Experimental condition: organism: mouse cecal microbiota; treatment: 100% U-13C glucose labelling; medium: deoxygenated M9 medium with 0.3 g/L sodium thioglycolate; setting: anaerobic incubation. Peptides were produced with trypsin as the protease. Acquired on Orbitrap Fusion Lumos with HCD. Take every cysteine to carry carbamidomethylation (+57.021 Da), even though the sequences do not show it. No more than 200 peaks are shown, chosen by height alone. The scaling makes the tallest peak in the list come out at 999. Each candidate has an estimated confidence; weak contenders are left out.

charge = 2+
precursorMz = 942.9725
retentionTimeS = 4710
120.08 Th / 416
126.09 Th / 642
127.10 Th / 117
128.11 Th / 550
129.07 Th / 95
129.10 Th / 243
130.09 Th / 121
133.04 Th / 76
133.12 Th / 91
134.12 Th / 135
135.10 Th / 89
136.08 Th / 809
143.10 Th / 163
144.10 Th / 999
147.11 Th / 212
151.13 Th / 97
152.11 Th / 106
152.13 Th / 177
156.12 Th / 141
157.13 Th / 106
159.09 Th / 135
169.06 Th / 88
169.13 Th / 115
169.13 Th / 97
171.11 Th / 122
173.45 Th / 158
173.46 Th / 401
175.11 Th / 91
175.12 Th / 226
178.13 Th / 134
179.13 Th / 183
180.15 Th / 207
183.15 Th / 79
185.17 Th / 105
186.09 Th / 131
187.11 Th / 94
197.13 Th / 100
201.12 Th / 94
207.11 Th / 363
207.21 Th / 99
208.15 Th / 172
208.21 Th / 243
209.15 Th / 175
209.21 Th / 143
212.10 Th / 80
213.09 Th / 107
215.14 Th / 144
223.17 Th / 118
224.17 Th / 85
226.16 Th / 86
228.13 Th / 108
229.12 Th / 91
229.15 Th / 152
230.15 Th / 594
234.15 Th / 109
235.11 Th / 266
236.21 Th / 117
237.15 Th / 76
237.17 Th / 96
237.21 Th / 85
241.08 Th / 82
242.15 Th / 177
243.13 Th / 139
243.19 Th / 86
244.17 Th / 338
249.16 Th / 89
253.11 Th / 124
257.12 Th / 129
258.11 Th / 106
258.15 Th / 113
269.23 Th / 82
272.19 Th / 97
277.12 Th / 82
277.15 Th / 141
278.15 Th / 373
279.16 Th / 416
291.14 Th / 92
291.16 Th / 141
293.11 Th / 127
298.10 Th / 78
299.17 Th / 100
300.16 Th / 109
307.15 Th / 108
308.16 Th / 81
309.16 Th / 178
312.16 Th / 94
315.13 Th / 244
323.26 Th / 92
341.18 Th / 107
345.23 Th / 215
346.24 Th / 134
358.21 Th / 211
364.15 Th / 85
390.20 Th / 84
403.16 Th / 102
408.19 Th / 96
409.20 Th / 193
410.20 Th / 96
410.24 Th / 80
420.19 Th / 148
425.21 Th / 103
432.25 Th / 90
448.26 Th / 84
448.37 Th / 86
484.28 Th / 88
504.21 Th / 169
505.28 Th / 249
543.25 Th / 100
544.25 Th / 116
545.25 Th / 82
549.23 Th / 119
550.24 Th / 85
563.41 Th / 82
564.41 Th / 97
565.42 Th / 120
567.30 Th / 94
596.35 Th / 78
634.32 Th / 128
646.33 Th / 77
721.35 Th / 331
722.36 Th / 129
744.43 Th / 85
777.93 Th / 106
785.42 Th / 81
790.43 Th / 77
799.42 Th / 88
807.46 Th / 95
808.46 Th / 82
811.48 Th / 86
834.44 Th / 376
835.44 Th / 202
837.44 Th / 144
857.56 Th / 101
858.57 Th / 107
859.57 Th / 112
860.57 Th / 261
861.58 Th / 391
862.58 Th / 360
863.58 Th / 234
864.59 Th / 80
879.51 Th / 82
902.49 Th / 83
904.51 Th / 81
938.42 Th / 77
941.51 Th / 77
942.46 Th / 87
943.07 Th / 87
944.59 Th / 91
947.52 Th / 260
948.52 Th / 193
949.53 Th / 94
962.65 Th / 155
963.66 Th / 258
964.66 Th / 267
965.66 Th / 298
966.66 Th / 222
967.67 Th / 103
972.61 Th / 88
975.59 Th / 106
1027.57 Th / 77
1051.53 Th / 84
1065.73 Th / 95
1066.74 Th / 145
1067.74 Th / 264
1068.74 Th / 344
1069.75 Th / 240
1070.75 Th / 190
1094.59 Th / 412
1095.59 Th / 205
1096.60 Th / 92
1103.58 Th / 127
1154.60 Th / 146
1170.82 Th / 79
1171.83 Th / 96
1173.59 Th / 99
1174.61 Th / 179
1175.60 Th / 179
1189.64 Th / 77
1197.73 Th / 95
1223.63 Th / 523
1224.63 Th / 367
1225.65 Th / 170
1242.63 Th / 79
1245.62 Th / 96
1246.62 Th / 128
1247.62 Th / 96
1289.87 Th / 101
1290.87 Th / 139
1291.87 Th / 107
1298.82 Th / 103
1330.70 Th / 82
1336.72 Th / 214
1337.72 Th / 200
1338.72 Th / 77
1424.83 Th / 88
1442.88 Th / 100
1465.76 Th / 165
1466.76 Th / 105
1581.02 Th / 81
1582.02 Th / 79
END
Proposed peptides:
* YAGQEIEFVITEFNPK (95%)
Monoisotopic mass: 1883.9305 Da
Precursor mass error: -0.0 ppm
Bonds covered: 11 of 15
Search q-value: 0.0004
Observed mass: 1883.930 Da
Order taken from the database: Y1-A2, G3-Q4, V9-T11
Marked peaks: 120.08 (Imm-F), 129.10 (y1-18), 130.09 (y1-17), 136.08 (Imm-Y), 147.11 (y1), 207.11 (a2), 226.16 (y2-18), 235.11 (b2), 244.17 (y2), 257.12 (internal AGQ), 315.13 (internal GQE), 341.18 (y3-17), 358.21 (y3), 390.20 (internal IEF), 403.16 (b4-17), 420.19 (b4), 505.28 (y4), 549.23 (b5), 550.24 (b5 iso1), 634.32 (y5), 938.42 (b8), 947.52 (y8), 948.52 (y8 iso1), 949.53 (y8 iso2), 1094.59 (y9), 1095.59 (y9 iso1), 1096.60 (y9 iso2), 1223.63 (y10), 1224.63 (y10 iso1), 1225.65 (y10 iso2), 1336.72 (y11), 1337.72 (y11 iso1), 1338.72 (y11 iso2), 1465.76 (y12), 1466.76 (y12 iso1)